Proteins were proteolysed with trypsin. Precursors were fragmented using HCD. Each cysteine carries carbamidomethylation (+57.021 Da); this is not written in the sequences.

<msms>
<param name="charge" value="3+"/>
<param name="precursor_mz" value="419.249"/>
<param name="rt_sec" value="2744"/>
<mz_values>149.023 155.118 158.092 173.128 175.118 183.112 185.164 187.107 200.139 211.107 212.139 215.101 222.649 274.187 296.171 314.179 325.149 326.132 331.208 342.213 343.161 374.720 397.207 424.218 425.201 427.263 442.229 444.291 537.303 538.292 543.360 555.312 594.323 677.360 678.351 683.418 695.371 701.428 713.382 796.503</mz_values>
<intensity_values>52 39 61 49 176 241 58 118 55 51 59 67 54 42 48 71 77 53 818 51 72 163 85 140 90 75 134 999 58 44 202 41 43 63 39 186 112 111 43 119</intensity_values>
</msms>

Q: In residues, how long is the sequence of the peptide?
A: Residues: 12.

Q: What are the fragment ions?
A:
ion	m/z
y1-17	158.09
y1	175.12
internal VD-28	187.11
a2	200.14
b2-17	211.11
internal VD	215.10
y4^2	222.65
y2	274.19
y3-17	314.18
b3-18	325.15
b3-17	326.13
y3	331.21
y7-18^2	342.21
b3	343.16
b4-18	424.22
b4-17	425.20
y4-17	427.26
b4	442.23
y4	444.29
b5-18	537.30
y5	543.36
b5	555.31
b6-18	594.32
y7-18	683.42
b7-18	695.37
y7	701.43
b7	713.38
y8-18	796.50

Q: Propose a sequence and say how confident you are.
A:
1. QVDVLGTVIGVR (99%)

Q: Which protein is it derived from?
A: CST complex subunit STN1 (STN1, Q9H668), residues 56 to 67.

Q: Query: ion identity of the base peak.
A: The peak at m/z 444.291 is the ion y4, which here means the last 4 residues (IGVR), charge 1+.